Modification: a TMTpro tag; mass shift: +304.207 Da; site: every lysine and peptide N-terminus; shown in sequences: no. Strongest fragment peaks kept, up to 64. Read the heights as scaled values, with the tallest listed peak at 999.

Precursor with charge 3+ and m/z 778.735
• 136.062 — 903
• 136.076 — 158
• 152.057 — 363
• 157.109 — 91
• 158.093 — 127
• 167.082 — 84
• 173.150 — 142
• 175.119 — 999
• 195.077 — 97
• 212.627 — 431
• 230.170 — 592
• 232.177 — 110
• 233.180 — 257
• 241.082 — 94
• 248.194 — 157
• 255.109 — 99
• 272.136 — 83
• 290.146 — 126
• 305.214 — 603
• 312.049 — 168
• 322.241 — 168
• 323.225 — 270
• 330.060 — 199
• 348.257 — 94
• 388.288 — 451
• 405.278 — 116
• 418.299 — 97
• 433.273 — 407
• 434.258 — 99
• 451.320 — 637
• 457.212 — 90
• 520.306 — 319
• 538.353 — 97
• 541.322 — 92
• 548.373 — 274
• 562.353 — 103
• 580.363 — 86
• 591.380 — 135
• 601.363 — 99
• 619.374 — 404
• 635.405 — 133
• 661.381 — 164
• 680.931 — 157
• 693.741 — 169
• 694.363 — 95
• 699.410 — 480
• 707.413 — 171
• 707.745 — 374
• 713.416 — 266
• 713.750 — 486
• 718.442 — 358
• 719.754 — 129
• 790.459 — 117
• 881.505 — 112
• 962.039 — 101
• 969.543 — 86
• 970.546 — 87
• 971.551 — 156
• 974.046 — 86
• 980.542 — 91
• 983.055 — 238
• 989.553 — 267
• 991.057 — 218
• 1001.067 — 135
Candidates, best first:
  QSVVYGGKS(+79.97)T(+79.97)IRDR: 75%
  QSVVY(+79.97)GGKS(+79.97)TIRDR: 15%
  QSVVY(+79.97)GGKST(+79.97)IRDR: 10%
Taxon: Mus musculus
Precursor neutral mass: 2333.183 Da
Peaks accounted for (top candidate): [(136.08, "imm. Y"), (157.11, "y1-18"), (158.09, "y1-17"), (175.12, "y1"), (272.14, "y2-18"), (290.15, "y2"), (305.21, "tag ion"), (405.28, "a1"), (433.27, "b1"), (520.31, "b2"), (541.32, "y4-18"), (591.38, "a3"), (601.36, "b3-18"), (619.37, "b3"), (718.44, "b4"), (881.51, "b5"), (974.05, "b12-98^2")]

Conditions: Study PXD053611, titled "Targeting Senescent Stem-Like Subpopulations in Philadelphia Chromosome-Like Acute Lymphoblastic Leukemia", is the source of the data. The sample was sourced from Mus musculus. The sample: run type: fraction series; material: leukemia cells from xenograft; health: CRLF2-rearranged Ph-like B-cell acute lymphoblastic leukemia; treatment: ruxolitinib in vivo; extract: TiO2 phosphopeptide enrichment; mixed channels: ruxolitinib 0, 3, 7, 28, 56 days in two xenograft models; fraction: 9. Proteolysis was carried out with trypsin. Run on Q Exactive HF, fragmented with HCD.